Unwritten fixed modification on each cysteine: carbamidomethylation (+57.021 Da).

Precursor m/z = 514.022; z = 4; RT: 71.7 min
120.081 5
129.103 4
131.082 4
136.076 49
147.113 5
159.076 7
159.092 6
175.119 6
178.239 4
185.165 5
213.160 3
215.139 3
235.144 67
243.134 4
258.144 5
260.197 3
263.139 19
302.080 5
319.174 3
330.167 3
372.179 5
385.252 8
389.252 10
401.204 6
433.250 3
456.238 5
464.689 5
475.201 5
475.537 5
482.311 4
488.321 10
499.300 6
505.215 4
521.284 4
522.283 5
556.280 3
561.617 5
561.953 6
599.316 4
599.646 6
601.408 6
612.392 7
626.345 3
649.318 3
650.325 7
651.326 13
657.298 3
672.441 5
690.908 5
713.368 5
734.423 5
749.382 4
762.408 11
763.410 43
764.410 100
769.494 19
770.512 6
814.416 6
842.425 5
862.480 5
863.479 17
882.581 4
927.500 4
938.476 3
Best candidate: TGVLWEGHFVLTSGLHSGR [0.90]
Modifications: none
Molecular formula: C93H141N27O26
Share of listed intensity explained: 13%
Bond coverage: 9 of 18
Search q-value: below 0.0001
Precursor neutral mass: 2052.059 Da
Peak annotations:
y1	175.119
y3	319.174
y6	626.345
y7	713.368
y8	814.416
y9	927.500
y15+++	561.617
y16+++	599.316
b2	159.076
b3	258.144
a2	131.082
immonium F	120.081
immonium W	159.092
y15+++ isotope	561.953
y16+++ isotope	599.646
Further peaks fit a co-eluting peptide: ASTM[Oxidation]LHLPALVLTR, 3+, precursor 513.63. Ions: y3 389.252, y4 488.321, b6 657.298, y6 672.441, y7 769.494, y8 882.581, b9 938.476

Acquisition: Biological source: Moorella thermoacetica ATCC 39073. Sample conditions: strain: ATCC 39073. The sample was digested using trypsin. The measurements used Orbitrap Fusion Lumos as the mass spectrometer and HCD for fragmentation.